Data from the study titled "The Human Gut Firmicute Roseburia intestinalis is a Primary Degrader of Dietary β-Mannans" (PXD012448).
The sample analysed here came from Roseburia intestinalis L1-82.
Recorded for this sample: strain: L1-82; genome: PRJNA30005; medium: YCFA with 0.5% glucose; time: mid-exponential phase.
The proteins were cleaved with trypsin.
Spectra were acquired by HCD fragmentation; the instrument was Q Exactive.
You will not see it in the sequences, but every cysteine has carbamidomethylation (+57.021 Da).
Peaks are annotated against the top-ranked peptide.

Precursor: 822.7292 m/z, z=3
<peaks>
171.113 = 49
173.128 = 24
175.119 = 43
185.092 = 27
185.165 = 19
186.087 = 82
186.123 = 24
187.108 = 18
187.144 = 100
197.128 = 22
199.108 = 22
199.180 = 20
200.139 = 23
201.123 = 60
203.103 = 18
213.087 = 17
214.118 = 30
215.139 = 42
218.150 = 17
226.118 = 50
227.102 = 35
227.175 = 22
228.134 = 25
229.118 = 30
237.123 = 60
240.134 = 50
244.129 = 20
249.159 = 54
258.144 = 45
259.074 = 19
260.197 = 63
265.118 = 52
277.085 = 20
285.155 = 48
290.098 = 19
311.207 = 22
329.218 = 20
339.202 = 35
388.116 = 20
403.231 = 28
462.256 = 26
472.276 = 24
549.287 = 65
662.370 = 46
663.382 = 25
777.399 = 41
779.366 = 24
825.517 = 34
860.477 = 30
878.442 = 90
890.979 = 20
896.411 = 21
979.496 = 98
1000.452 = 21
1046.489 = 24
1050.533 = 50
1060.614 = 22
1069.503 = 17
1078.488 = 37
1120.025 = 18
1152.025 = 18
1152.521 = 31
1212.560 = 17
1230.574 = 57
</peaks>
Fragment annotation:
260.20  y2
462.26  y4
549.29  y5
662.37  y6
777.40  y7
878.44  y8
979.50  y9
1050.53  y10
171.11  b2
258.14  b3
1230.57  b12
1046.49  b20++
240.13  b3-H2O
339.20  b4-H2O
1212.56  b12-H2O
1152.03  b22-NH3++
226.12  int. GSV-H2O
244.13  int. GSV
290.10  int. SSD
1152.52  b22-NH3++ M+1
Proposed peptide: LGSVVTNHGYSDWATTDISSDIK, almost certain, 99%
Calculated mass: 2465.1710 Da; Backbone bonds with an ion: 12 of 22; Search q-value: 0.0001; Source protein: DUF1349 domain-containing protein (RIL182_00270, C7G9W8); Position in protein: 102-124; Measured neutral mass: 2465.166 Da; Order not shown by the fragments: L1-G2, V4-D12, I22-K23